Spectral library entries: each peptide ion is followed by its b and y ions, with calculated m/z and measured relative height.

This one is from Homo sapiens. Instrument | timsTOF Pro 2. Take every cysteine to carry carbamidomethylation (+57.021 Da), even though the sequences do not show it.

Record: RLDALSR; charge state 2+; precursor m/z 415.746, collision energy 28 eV
674.3832 999 <y6>, 569.3406 763 <b5>, 656.3726 763 <b6>, 270.1924 589 <b2>, 446.2722 583 <y4>,
375.2350 540 <y3>, 385.2194 540 <b3>, 561.2991 515 <y5>, 456.2565 434 <b4>

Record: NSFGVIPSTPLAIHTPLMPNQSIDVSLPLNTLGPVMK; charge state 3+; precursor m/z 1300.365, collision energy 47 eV
1301.6902 999 <y24^2>, 505.2405 158 <b5>, 618.3246 140 <b6>, 406.1721 136 <b4>, 1069.6074 116 <y10>,
1152.0963 104 <b22^2>, 1641.3855 104 <y31^2>, 1208.6383 91 <b23^2>, 474.2745 87 <y4>, 1077.5685 86 <y20^2>,
1182.6370 86 <y22^2>, 745.4277 75 <y7>, 1315.6860 75 <b25^2>, 1012.0483 74 <y19^2>, 1483.8188 71 <y14>,
1184.6310 67 <b12>, 531.2960 66 <y5>, 1632.8744 64 <b16>, 1368.7920 62 <y13>, 1297.7151 61 <b13>,
1498.8192 61 <y28^2>, 1697.9275 60 <y32^2>, 644.3800 59 <y6>, 1549.3430 58 <y29^2>, 1415.7440 57 <b27^2>,
972.5547 54 <y9>, 1000.5098 51 <b10>, 1182.6915 46 <y11>, 1592.8590 46 <y30^2>, 802.4094 44 <b8>,
1044.5510 44 <b20^2>, 1269.7235 44 <y12>, 859.4706 43 <y8>, 939.0031 38 <b18^2>, 903.4570 24 <b9>,
1683.9349 23 <y16>, 349.1506 9 <b3>

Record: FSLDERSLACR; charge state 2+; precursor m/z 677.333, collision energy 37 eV
348.1918 999 <b3>, 406.1867 669 <y3>, 606.3028 588 <y5>, 1119.5575 524 <y9>, 1006.4734 72 <y8>

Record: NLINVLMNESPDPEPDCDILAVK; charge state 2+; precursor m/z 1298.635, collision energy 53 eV
430.3024 999 <y4>, 658.4134 912 <y6>, 1468.6989 834 <y13>, 1128.5718 747 <b10>, 818.4440 721 <y7>,
667.4138 695 <b6>, 246.1812 678 <y2>, 1555.7308 582 <y14>, 1256.6191 565 <y11>, 341.2183 478 <b3>,
1041.5398 478 <b9>, 554.3297 408 <b5>, 317.2183 339 <y3>, 1340.6515 191 <b12>, 147.1128 78 <y1>

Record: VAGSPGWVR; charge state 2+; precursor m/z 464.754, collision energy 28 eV
614.3409 999 <y5>, 829.4315 972 <y8>, 228.1343 597 <b3>, 460.2667 396 <y3>, 517.2881 369 <y4>,
758.3944 342 <y7>, 701.3729 147 <y6>

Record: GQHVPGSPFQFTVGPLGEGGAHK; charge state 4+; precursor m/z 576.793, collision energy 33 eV
655.3158 999 <y7>, 768.3999 546 <y8>, 461.7407 514 <y10^2>, 380.6905 456 <b8^2>, 865.4526 433 <y9>,
328.1616 418 <y7^2>, 323.1462 392 <b3>, 635.3329 351 <y13^2>, 907.4421 334 <b9>, 284.1717 314 <y2>,
511.2749 314 <y11^2>, 469.2518 308 <y5>, 518.2540 299 <b10^2>, 412.2303 279 <y4>, 561.7988 273 <y12^2>,
772.8964 264 <y15^2>, 454.2247 232 <b9^2>, 699.3622 212 <y14^2>, 691.8462 206 <b13^2>, 922.4741 197 <y10>,
519.2674 195 <b5>, 720.3569 189 <b14^2>, 433.2299 180 <y9^2>, 422.2146 154 <b4>, 663.3209 154 <b7>,
1269.6586 151 <y13>, 598.2944 145 <y6>, 355.2088 142 <y3>, 576.2889 142 <b6>, 760.3737 136 <b8>,
1122.5902 134 <y12>, 1021.5425 96 <y11>, 1035.5006 75 <b10>

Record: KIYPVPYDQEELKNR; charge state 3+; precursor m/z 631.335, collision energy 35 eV
744.3781 999 <y12^2>, 646.3175 906 <y10^2>, 516.2595 797 <y8^2>, 394.7167 688 <y6^2>, 695.8517 621 <y11^2>,
601.3708 595 <b5>, 825.9097 513 <y13^2>, 976.5139 456 <b8>, 916.4847 347 <y7>, 530.3409 342 <y4>,
659.3835 336 <y5>, 405.2496 331 <b3>, 882.4518 300 <y14^2>, 1031.5116 233 <y8>, 1390.6962 233 <y11>,
502.3024 197 <b4>, 788.4261 191 <y6>, 1291.6277 109 <y10>